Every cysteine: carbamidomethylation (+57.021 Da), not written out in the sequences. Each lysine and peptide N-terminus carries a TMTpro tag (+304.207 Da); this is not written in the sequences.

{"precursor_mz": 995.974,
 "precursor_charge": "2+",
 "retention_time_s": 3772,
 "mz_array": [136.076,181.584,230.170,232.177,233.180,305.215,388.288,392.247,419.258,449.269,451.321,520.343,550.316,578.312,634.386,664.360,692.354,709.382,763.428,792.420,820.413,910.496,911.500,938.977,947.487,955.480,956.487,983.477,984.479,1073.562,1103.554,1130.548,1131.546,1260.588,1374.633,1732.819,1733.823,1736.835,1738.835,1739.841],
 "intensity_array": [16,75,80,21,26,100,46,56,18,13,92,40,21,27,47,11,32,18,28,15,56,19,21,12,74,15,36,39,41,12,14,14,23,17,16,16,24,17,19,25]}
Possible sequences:
1. SGENQYFENS[Phospho]K (firm)
PTMs: phosphorylation on S10
Molecular formula: C71[13C]14H130N17[15N]4O31P
Bonds covered: 8 of 10
Protein: Uncharacterized protein (PF3D7_0703900, A0A143ZY62)
Position in protein: 2826-2836
Order not fixed by the main ion series: E8-S10
Identified fragments: {"136.076": "imm(Y)", "305.215": "tag ion", "392.247": "b1", "449.269": "b2", "451.321": "y1", "520.343": "y2-H3PO4", "550.316": "a3", "578.312": "b3", "634.386": "y3-H3PO4", "664.360": "a4", "692.354": "b4", "763.428": "y4-H3PO4", "792.420": "a5", "820.413": "b5", "910.496": "y5-H3PO4", "911.500": "y5-H3PO4 isotope", "955.480": "a6", "983.477": "b6", "984.479": "b6 isotope", "1073.562": "y6-H3PO4", "1130.548": "b7"}

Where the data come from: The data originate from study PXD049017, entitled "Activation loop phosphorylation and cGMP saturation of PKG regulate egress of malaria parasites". Source species: Plasmodium falciparum 3D7. The sample: strain: 3D7; material: schizonts; treatment: compound 2 for 2 h then washout for 15 min; extract: phosphopeptides (SMOAC TiO2 and Fe-NTA), high pH reversed-phase fraction; tmt mix: PKG-GFP control, pkg T695A and pkg T695E lines (rapamycin treated), 3 biological x 2 technical replicates; fraction: 4. Digested with trypsin. The measurements used Orbitrap Eclipse as the mass spectrometer and HCD for fragmentation.